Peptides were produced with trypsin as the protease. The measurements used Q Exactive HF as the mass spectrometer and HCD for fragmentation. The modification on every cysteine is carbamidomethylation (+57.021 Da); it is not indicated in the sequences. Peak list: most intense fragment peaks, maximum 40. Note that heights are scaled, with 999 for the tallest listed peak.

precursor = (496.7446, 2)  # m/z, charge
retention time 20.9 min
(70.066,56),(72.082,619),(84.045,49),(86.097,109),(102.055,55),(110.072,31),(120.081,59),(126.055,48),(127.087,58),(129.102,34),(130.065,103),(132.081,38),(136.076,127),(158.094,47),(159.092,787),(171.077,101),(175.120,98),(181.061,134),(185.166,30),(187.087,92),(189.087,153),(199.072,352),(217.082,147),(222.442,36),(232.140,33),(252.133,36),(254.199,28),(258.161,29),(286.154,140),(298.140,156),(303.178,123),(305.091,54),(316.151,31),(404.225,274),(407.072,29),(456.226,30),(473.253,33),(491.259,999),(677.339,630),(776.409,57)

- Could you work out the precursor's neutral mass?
  Subtract 1.00728 from the m/z and multiply the result by 2: 991.475 Da.

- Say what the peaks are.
  y1 (175.120) | y2 (232.140) | y3 (303.178) | y4 (404.225) | y5 (491.259) | y6 (677.339) | y7 (776.409) | b2 (217.082) | b3 (316.151) | y1-NH3 (158.094) | y3-NH3 (286.154) | y5-H2O (473.253) | b2-H2O (199.072) | b3-H2O (298.140) | a1 (102.055) | a2 (189.087) | immonium V (72.082) | immonium E-H2O (84.045) | immonium W (159.092)

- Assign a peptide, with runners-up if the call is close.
  ESVWSTAGR
Estimated confidence: 0.99
Close rivals: none in contention